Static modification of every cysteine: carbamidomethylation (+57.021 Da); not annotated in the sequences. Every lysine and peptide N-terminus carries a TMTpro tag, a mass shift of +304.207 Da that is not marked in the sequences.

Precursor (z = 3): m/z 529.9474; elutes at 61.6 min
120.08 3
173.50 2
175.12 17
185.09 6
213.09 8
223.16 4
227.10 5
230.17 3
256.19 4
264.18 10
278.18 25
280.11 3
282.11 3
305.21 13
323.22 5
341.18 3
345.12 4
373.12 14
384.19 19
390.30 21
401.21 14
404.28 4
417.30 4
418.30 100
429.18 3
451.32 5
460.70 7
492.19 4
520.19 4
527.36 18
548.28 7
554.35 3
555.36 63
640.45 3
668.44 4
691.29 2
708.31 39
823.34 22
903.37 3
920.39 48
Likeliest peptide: IHIPDCFPER
Assignment confidence: 99%
Mods: only the fixed ones
Molecular formula: C65[13C]7H111N17[15N]2O19S
Backbone bonds with an ion: 8 of 9
From protein: Potassium channel tetramerization domain containing 8 (Kctd8, A0ABK0LAW4)
Residues: 463-472
Species: Rattus norvegicus
Assigned peaks:
120.08 3 imm F
173.50 2 ?
175.12 17 y1+
185.09 6 int. PD-CO
213.09 8 int. PD
223.16 4 ?
227.10 5 int. PE
230.17 3 ?
256.19 4 ?
264.18 10 ?
278.18 25 b2++
280.11 3 ?
282.11 3 ?
305.21 13 intact tag
323.22 5 ?
341.18 3 ?
345.12 4 ?
373.12 14 int. PDC
384.19 19 y3-NH3+
390.30 21 a1+
401.21 14 y3+
404.28 4 ?
417.30 4 ?
418.30 100 b1+
429.18 3 ?
451.32 5 ?
460.70 7 y7++
492.19 4 ?
520.19 4 int. PDCF
527.36 18 a2+
548.28 7 y4+
554.35 3 ?
555.36 63 b2+
640.45 3 a3+
668.44 4 b3+
691.29 2 y5-NH3+
708.31 39 y5+
823.34 22 y6+
903.37 3 y7-NH3+
920.39 48 y7+

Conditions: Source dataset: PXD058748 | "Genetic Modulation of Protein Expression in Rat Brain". The origin of the sample is Rattus norvegicus. Experimental condition: material: whole brain. The proteins underwent trypsin digestion. Spectra from Orbitrap Fusion, fragmentation method HCD.